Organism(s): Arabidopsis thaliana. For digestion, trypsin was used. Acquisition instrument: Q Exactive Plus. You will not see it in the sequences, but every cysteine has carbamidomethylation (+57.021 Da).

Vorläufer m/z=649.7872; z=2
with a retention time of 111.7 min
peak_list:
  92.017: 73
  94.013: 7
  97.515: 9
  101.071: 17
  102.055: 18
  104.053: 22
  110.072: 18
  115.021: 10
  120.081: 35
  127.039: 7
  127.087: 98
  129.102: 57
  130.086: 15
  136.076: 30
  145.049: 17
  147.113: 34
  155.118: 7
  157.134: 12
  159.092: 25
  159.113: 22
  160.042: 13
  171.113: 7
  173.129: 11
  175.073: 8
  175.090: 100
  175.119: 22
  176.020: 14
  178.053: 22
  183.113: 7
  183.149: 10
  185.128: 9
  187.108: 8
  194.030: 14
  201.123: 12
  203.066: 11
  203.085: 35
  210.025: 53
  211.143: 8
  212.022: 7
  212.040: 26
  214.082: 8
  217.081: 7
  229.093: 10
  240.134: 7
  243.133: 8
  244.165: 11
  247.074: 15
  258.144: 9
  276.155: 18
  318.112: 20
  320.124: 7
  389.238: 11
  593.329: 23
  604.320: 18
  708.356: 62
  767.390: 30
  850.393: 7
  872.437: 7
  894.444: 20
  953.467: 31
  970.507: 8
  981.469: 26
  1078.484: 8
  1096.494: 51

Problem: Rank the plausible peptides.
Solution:
* AMDSWN[Deamidated]GFLEK	very high, 99%

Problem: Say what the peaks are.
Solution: imm. E = 102.06, imm. M = 104.05, imm. F = 120.08, y1-H2O+ = 129.10, y1-NH3+ = 130.09, y1+ = 147.11, imm. W = 159.09, a2+ = 175.09, b2+ = 203.09, y2-H2O+ = 258.14, y2+ = 276.16, b3+ = 318.11, N[Deamidated]GF internal = 320.12, y3+ = 389.24, y5+ = 593.33, y6+ = 708.36, y8+ = 981.47, y9-H2O+ = 1078.48, y9+ = 1096.49

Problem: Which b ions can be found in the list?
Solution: b2 and b3.

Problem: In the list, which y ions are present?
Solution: y1, y2, y3, y5, y6, y8 and y9.